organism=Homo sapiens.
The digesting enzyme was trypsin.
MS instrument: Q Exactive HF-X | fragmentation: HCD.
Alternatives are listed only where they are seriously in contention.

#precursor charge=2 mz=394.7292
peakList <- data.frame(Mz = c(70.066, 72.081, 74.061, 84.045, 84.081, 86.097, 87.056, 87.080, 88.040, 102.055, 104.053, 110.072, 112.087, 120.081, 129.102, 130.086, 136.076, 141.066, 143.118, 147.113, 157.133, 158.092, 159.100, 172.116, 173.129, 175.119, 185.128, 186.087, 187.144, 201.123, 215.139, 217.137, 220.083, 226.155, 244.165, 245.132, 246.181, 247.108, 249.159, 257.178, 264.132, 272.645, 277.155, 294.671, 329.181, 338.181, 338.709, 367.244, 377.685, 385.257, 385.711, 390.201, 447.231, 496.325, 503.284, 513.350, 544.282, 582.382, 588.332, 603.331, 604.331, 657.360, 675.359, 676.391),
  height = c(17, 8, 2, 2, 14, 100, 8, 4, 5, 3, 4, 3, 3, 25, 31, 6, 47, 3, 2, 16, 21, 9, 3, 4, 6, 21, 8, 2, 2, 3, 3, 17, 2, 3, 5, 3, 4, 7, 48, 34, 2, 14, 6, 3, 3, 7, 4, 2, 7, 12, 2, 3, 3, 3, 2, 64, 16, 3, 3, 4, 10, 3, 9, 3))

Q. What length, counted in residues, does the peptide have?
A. 7 residues.

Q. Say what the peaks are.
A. 147.113 -> y1 +K | 390.201 -> y3 +NE | 503.284 -> y4 +L | 604.331 -> y5 +T | 675.359 -> y6 +A | 338.181 -> y6²⁺ | 185.128 -> b2 +LA | 129.102 -> y1-H2O | 130.086 -> y1-NH3 | 657.360 -> y6-H2O | 329.181 -> y6-H2O²⁺ | 157.133 -> a2 | 74.061 -> Imm-T | 84.045 -> Imm-E-H2O | 84.081 -> Imm-K-NH3 | 86.097 -> Imm-L/I | 87.056 -> Imm-N | 102.055 -> Imm-E

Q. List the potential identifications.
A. {"LATLNEK": "98%"}

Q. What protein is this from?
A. Protein BRICK1 (BRK1, Q8WUW1), residues 47 to 53.

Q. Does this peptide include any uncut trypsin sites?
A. Missed sites: 0.

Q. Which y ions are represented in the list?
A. y1, y3, y4, y5 and y6.

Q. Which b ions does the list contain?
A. b2.